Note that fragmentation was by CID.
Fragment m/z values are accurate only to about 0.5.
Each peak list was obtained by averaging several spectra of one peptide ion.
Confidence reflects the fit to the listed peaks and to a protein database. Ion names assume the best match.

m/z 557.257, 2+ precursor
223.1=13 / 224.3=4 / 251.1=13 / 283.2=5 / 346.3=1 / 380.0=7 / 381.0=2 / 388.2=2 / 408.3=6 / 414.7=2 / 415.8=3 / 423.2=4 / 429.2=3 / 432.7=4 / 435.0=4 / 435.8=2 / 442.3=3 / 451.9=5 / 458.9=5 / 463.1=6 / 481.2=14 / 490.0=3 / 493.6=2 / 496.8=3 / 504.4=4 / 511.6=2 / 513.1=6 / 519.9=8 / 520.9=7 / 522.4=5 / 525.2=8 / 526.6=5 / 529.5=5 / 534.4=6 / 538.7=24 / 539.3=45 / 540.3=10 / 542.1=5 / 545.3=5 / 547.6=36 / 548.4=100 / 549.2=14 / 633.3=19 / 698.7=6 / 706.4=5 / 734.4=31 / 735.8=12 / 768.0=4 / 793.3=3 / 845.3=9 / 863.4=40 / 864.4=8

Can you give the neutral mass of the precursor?
The m/z less the proton mass (1.00728), all multiplied by 2, is 1112.499 Da.

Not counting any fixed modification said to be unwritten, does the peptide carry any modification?
Nope.

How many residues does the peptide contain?
Residue count: 10.

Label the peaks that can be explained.
a2 = 223.1, b2 = 251.1, y4 = 408.3, b4-H2O = 463.1, b4 = 481.2, prec-H2O++ = 548.4, y6 = 633.3, b6 = 706.4, y7 = 734.4, b7 = 793.3, y8-H2O = 845.3, y8 = 863.4, y8 M+1 = 864.4

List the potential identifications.
SYETPQSSSK (99%)

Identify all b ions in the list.
b2, b4, b6 and b7.